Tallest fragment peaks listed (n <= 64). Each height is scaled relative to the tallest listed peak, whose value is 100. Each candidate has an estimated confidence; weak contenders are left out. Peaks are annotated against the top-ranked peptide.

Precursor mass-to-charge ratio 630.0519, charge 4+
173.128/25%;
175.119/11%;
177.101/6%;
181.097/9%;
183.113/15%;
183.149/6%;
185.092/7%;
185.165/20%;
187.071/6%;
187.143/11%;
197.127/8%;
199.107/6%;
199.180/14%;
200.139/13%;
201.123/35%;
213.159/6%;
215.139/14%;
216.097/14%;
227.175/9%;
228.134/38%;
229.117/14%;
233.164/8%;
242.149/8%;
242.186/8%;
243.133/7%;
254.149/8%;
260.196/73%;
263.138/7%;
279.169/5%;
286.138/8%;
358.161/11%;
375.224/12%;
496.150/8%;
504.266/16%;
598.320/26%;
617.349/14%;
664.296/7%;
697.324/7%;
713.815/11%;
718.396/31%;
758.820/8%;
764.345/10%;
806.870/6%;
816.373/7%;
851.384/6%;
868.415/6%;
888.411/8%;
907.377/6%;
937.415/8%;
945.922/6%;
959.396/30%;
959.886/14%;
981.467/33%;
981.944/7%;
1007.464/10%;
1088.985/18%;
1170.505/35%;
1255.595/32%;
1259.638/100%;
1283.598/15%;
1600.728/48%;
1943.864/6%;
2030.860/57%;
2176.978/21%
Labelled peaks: none made
Candidate: no reliable match
Precursor neutral mass: 2516.178 Da

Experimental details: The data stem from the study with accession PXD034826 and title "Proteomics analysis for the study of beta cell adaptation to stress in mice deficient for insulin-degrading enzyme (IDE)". The sample analysed here came from Mus musculus. Sample conditions: strain: NOD; material: pancreatic islets. Cleaved with trypsin. Which instrument? timsTOF. Charge deconvolution was applied to those fragments whose charge was readable.